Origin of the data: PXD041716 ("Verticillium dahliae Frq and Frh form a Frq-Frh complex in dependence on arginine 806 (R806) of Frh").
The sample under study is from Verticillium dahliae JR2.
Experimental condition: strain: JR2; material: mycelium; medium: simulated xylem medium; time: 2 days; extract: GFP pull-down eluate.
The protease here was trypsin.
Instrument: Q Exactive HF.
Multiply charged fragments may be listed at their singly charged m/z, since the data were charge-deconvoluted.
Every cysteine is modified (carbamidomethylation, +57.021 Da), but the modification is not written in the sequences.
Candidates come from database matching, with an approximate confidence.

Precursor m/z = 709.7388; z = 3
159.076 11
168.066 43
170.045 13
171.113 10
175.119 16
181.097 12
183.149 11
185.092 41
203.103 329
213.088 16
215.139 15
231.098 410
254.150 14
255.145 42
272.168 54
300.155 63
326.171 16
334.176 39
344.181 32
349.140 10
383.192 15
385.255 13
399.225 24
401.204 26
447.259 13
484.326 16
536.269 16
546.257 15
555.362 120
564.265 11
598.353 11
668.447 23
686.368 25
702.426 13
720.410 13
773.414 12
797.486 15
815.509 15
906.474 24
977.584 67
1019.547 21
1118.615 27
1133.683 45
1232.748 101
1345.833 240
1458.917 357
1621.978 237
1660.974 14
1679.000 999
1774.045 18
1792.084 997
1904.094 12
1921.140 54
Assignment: unidentified